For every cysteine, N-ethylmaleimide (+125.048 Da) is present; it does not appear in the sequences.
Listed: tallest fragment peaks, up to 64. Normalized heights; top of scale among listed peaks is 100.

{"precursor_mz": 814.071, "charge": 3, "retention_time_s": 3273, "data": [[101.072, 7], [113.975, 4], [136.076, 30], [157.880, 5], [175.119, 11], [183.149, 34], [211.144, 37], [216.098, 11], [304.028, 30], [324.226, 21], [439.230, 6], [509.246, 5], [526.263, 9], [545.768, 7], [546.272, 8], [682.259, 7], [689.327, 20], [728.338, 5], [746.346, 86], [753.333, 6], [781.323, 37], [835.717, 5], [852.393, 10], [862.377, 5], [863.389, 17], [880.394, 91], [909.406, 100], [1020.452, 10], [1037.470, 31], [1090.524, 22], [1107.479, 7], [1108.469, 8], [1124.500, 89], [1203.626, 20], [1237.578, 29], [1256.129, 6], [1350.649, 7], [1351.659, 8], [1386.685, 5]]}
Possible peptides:
- VN(+0.98)EHYHVPLLLSQYGYSTYR - fairly high
PTMs: deamidation on N2 | Elemental formula: C113H162N28O33 | Explained intensity: 89% | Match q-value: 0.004 | From protein: 5-hydroxyisourate hydrolase (hiuH, Q8XB75) | Location: 116-135 | Protein's organism: Escherichia coli | Precursor neutral mass: 2439.191 Da | Residues whose order the peaks leave open: V1-H6, P8-L9, T18-Y19
Assignments: 101.072 (imm Q) | 136.076 (imm Y) | 175.119 (y1) | 183.149 (internal-PL-CO) | 211.144 (internal-PL) | 216.098 (internal-SQ) | 324.226 (internal-PLL) | 439.230 (y3) | 526.263 (y4) | 545.768 (b9++) | 546.272 (b9++ 13C) | 689.327 (y5) | 728.338 (y6-H2O) | 746.346 (y6) | 753.333 (a6) | 781.323 (b6) | 862.377 (b7-H2O) | 880.394 (b7) | 909.406 (y7) | 1020.452 (y8-NH3) | 1037.470 (y8) | 1090.524 (b9) | 1107.479 (y9-NH3) | 1124.500 (y9) | 1203.626 (b10) | 1237.578 (y10) | 1350.649 (y11) | 1351.659 (y11 13C) | 1386.685 (b12-NH3)

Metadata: Sample: Escherichia coli. Sample conditions: material: periplasmic proteins; medium: M9 medium; mixed: unlabeled and 15N-labeled cells; fraction: 7. Protein cleavage by trypsin. Peptides were fragmented with HCD and the spectra were recorded on Q Exactive.